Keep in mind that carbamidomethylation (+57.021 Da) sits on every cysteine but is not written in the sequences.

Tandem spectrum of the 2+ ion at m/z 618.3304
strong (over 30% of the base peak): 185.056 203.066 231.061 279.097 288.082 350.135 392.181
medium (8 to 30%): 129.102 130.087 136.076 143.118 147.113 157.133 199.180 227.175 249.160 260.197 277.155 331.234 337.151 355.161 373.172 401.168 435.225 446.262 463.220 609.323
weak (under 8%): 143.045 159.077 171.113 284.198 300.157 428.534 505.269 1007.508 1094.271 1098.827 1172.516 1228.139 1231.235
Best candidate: DDGLLLYDAIK
Estimated probability: 0.99
Also possible: n/a
Calculated mass: 1234.6445 Da; Error: +1.4 ppm; Explained intensity: 82%; Backbone bonds with an ion: 8 of 10; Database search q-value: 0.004; Observed mass: 1234.646 Da
Assigned peaks: [(129.102, "y1-H2O"), (130.087, "y1-NH3"), (136.076, "imm. Y"), (143.118, "int(GL-CO)"), (147.113, "y1"), (171.113, "int(GL)"), (199.180, "int(LL-CO)"), (203.066, "a2"), (227.175, "int(LL)"), (231.061, "b2"), (249.160, "int(LY-CO)"), (260.197, "y2"), (277.155, "int(LY)"), (279.097, "int(YD)"), (284.198, "int(GLL)"), (288.082, "b3"), (300.157, "int(DAI)"), (331.234, "y3"), (350.135, "int(YDA)"), (373.172, "a4"), (392.181, "int(LYD)"), (401.168, "b4"), (446.262, "y4"), (463.220, "int(LYDA)"), (505.269, "int(LLYD)"), (609.323, "y5")]

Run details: Species sampled: Mytilus galloprovincialis. Hemolymph pools centrifuged into hemocytes and serum; urea/thiourea/CHAPS lysis, acetone precipitation, TCEP/IAA, trypsin digestion; TMT-10plex labelling (5 control, 5 infected), high-pH reversed-phase fractionation into 8 fractions; nanoLC-MS/MS on LTQ-Orbitrap Elite. Sample conditions: run type: fraction series; material: hemocytes; tmt mix: 5 control and 5 Vibrio splendidus infected pools; fraction: high pH fraction 1. Digestion protease: trypsin. Acquired on LTQ Orbitrap Elite.